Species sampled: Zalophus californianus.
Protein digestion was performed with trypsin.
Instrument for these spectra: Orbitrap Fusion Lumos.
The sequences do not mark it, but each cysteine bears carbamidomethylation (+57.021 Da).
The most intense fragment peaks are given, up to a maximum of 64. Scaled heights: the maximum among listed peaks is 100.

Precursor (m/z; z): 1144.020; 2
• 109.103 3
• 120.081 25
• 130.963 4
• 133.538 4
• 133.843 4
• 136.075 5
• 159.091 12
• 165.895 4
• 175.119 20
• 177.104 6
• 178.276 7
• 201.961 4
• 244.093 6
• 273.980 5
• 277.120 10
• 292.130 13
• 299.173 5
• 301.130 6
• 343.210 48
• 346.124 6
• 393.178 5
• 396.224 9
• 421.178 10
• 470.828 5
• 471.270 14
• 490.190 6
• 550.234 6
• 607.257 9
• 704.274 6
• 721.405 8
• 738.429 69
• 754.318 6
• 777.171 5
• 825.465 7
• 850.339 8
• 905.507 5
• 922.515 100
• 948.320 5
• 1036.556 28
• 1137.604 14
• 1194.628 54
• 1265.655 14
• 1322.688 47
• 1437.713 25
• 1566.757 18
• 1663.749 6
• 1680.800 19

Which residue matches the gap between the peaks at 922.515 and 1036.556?
Between the peaks lies a gap of 114.041, matching asparagine (N), for which the residue mass is 114.043.

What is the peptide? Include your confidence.
SGFEWNEDGAGTNPSPGLQPAR [high, 99%]

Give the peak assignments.
y9 922.515, y7 738.429, y12 1194.628, y3 343.210, y14 1322.688, y10 1036.556, imm(F) 120.081, y15 1437.713, y1 175.119, y17 1680.800, y16 1566.757, y13 1265.655, y11 1137.604, y4 471.270, b3 292.130, imm(W) 159.091, int FE 277.120, int PGLQ 396.224, b5 607.257, b7 850.339, y7-NH3 721.405, y8 825.465, int WN 301.130, b6-NH3 704.274, int NE 244.093, int GLQ 299.173

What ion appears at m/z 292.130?
m/z 292.130 is due to b3, that is, the first 3 residues (SGF), charge 1+.

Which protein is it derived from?
Pigment epithelium-derived factor (SERPINF1, A0A6J2FNH8), residues 360 to 381.

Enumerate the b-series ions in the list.
b3, b5 and b7.

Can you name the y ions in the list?
y1, y3, y4, y7, y8, y9, y10, y11, y12, y13, y14, y15, y16 and y17.